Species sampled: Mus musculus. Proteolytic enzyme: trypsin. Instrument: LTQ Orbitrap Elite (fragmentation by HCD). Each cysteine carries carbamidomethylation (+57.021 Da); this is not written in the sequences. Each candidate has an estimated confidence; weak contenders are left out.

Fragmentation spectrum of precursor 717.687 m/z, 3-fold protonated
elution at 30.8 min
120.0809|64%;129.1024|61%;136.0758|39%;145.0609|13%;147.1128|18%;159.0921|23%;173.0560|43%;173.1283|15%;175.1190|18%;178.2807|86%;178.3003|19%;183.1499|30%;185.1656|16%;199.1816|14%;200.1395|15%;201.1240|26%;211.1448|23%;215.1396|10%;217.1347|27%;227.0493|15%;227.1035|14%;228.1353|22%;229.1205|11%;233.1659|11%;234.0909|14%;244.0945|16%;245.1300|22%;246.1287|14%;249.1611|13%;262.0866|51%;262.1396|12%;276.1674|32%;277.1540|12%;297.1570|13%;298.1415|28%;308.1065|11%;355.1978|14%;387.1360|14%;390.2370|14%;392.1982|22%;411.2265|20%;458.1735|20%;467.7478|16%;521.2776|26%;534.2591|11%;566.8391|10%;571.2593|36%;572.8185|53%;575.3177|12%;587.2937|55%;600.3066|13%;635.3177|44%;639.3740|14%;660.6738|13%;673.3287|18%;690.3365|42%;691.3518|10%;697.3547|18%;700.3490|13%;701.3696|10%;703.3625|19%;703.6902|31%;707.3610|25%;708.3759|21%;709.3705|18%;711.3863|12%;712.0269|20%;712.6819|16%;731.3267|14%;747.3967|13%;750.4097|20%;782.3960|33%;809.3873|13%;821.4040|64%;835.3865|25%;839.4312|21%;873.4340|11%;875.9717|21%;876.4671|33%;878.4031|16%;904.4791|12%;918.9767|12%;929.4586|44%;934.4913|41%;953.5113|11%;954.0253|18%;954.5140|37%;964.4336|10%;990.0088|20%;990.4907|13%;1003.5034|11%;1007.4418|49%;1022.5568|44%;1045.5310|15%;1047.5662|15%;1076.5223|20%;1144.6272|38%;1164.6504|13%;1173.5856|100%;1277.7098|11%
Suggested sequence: (+43.01)-EATEKEFEPLLNWMKDK (90%)
Formula: C96H147N23O31S
Cleavages seen: 14 of 16
Protein: Endoplasmin (Hsp90b1, P08113)
Position in protein: 609-625
Taxon: Mus musculus
Residues whose order the peaks leave open: T3-E4, K5-E6
Annotation: imm F (120.0809) | y1-H2O (129.1024) | a1 (145.0609) | y1 (147.1128) | imm W (159.0921) | b1 (173.0560) | b2 (244.0945) | y2 (262.1396) | y3 (390.2370) | y7^2+ (467.7478) | y4 (521.2776) | internal-EKEF (534.2591) | y9^2+ (572.8185) | y5-NH3 (690.3365) | y5 (707.3610) | prec-NH3^3+ (712.0269) | b6 (731.3267) | y6 (821.4040) | y13^2+ (839.4312) | b7 (878.4031) | y7 (934.4913) | y16^2+ (990.0088) | b8 (1007.4418) | y8 (1047.5662) | y9 (1144.6272)